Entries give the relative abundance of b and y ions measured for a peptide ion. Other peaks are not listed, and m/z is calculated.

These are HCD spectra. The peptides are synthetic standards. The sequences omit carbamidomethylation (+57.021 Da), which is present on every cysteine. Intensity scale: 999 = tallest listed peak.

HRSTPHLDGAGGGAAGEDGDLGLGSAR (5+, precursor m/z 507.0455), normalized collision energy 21
- 167.098 (6) y3^2+
- 175.119 (19) y1
- 195.608 (11) y4^2+
- 246.156 (34) y2
- 252.150 (100) y5^2+
- 280.661 (53) y6^2+
- 333.188 (93) y3
- 337.203 (31) y7^2+
- 358.683 (10) b6^2+
- 377.188 (7) b11^3+
- 390.210 (979) y4
- 396.195 (27) b12^3+
- 415.202 (56) b13^3+
- 438.881 (68) b14^3+
- 462.560 (74) b15^3+
- 472.738 (14) b8^2+
- 480.741 (21) y10^2+
- 481.568 (31) b16^3+
- 482.247 (24) b4
- 501.249 (45) b9^2+
- 503.294 (160) y5
- 524.582 (25) b17^3+
- 536.768 (42) b10^2+
- 545.262 (17) y11^2+
- 560.315 (397) y6
- 562.924 (28) b18^3+
- 565.279 (59) b11^2+
- 573.773 (93) y12^2+
- 581.931 (24) b19^3+
- 593.789 (68) b12^2+
- 609.291 (70) y13^2+
- 620.274 (233) b20^3+
- 622.300 (538) b13^2+
- 657.819 (999) b14^2+
- 673.399 (57) y7
- 676.975 (122) b22^3+
- 693.337 (418) b15^2+
- 721.848 (147) b16^2+
- 730.342 (6) y17^2+
- 786.367 (117) b26^3+
- 786.369 (117) b17^2+
- 788.426 (15) y8
- 843.883 (23) b18^2+
- 845.448 (28) y9
- 872.393 (14) b19^2+
- 929.907 (256) b20^2+
- 944.470 (10) b8
- 960.474 (40) y10

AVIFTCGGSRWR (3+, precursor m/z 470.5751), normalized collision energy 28
- 171.113 (132) b2
- 175.119 (22) y1
- 284.197 (25) b3
- 331.180 (3) y5^2+
- 359.691 (5) y6^2+
- 361.198 (3) y2
- 439.706 (37) y7^2+
- 490.230 (288) y8^2+
- 532.313 (6) b5
- 563.764 (696) y9^2+
- 604.331 (3) y4
- 620.306 (999) y10^2+
- 669.840 (28) y11^2+
- 718.374 (2) y6
- 878.405 (2) y7
- 979.453 (4) y8

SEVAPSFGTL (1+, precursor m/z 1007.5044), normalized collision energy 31
- 217.082 (174) b2
- 233.150 (44) y2
- 290.171 (48) y3
- 316.150 (325) b3
- 387.187 (118) b4
- 437.239 (79) y4
- 484.240 (31) b5
- 524.271 (46) y5
- 621.324 (999) y6
- 692.361 (170) y7

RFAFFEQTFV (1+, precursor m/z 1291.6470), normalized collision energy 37
- 265.155 (266) y2
- 304.177 (199) b2
- 375.214 (185) b3
- 522.282 (202) b4
- 798.393 (999) b6

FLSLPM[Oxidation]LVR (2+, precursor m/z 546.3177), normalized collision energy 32
- 175.119 (69) y1
- 261.160 (450) b2
- 274.187 (17) y2
- 316.183 (266) y5^2+
- 348.192 (270) b3
- 372.725 (44) y6^2+
- 387.271 (20) y3
- 461.276 (7) b4
- 472.784 (7) y8^2+
- 534.307 (24) y4
- 631.360 (869) y5
- 744.444 (123) y6
- 831.476 (999) y7
- 944.560 (64) y8

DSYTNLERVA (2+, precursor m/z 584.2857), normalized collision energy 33
- 189.123 (71) y2
- 203.066 (237) b2
- 294.179 (7) y5^2+
- 345.224 (383) y3
- 351.201 (11) y6^2+
- 366.130 (85) b3
- 401.725 (21) y7^2+
- 467.177 (105) b4
- 474.267 (742) y4
- 483.256 (18) y8^2+
- 490.228 (18) b8^2+
- 539.762 (4) b9^2+
- 581.220 (8) b5
- 587.351 (502) y5
- 694.304 (31) b6
- 701.394 (854) y6
- 802.442 (999) y7
- 965.505 (166) y8
- 979.448 (50) b8
- 1052.537 (5) y9

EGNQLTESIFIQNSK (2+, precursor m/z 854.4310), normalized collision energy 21
- 348.188 (188) y3
- 429.173 (196) b4
- 476.246 (464) y4
- 542.257 (238) b5
- 589.330 (266) y5
- 736.399 (352) y6
- 849.483 (209) y7
- 936.515 (343) y8
- 1065.557 (257) y9
- 1166.605 (999) y10
- 1279.689 (244) y11

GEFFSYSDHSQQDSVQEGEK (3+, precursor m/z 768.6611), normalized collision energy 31
- 147.113 (116) y1
- 187.071 (496) b2
- 333.177 (118) y3
- 334.140 (173) b3
- 462.219 (131) y4
- 590.278 (161) y5
- 776.378 (205) y7
- 787.340 (394) y14^2+
- 868.872 (581) y15^2+
- 912.388 (999) y16^2+
- 985.922 (859) y17^2+
- 986.403 (637) b17^2+
- 1059.456 (426) y18^2+
- 1234.555 (144) y11